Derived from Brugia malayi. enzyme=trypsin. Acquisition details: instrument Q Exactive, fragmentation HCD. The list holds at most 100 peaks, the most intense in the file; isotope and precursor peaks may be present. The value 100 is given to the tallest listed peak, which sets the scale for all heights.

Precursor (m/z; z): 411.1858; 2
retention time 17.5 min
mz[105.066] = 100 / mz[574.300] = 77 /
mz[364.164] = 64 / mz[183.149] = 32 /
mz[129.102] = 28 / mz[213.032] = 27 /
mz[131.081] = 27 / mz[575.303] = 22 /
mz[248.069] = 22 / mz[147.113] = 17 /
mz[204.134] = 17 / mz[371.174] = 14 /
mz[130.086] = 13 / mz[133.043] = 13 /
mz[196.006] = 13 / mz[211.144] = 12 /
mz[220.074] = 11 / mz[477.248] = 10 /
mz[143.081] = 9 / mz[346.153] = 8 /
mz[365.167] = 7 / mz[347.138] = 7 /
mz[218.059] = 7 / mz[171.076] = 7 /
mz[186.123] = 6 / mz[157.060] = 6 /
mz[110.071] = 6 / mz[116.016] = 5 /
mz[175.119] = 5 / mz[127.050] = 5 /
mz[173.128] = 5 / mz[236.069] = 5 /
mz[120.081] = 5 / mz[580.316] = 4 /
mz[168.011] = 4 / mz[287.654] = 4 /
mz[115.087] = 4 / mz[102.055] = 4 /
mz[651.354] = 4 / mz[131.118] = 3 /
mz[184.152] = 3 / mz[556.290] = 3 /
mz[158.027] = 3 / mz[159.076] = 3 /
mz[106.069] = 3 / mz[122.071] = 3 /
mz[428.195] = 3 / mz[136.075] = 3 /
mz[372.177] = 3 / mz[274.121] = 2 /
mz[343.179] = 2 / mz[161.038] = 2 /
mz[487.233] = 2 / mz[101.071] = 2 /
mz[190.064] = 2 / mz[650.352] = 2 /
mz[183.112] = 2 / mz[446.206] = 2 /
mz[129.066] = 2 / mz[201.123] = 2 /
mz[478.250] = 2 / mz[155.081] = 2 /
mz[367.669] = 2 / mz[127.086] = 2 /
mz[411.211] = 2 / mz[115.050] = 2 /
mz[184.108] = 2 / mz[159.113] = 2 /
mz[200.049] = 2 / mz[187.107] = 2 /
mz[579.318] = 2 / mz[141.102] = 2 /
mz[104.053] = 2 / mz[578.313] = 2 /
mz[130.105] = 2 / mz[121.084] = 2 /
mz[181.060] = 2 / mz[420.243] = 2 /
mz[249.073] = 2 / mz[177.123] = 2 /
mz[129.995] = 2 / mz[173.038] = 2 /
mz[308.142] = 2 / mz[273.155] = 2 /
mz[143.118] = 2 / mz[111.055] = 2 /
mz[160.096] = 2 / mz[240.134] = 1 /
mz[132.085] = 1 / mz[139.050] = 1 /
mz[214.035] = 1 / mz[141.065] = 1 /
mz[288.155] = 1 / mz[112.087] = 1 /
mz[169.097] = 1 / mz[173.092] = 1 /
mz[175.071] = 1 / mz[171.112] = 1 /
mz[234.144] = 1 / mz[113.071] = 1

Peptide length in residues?
It contains 7 residues.

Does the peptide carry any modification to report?
Yes, namely carbamidomethylation on C2 and carbamidomethylation on C5.

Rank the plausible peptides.
#1 SC(cam)PIC(cam)GK (98%)

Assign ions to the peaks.
129.10 (y1-H2O), 130.09 (y1-NH3), 130.11 (y1-H2O iso1), 133.04 (imm. C(cam)), 147.11 (y1), 186.12 (y2-H2O), 187.11 (y2-NH3), 204.13 (y2), 220.07 (a2), 248.07 (b2), 249.07 (b2 iso1), 287.65 (y5²⁺), 288.16 (y5²⁺ iso1), 346.15 (y3-H2O), 347.14 (y3-NH3), 364.16 (y3), 365.17 (y3 iso1), 367.67 (y6²⁺), 371.17 (int C(cam)PI), 372.18 (int C(cam)PI iso1), 428.20 (int PIC(cam)G), 477.25 (y4), 478.25 (y4 iso1), 574.30 (y5), 575.30 (y5 iso1)

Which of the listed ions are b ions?
b2.

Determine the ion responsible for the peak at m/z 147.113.
The identity of the m/z 147.113 peak is y1: the last residue (K), charge 1+.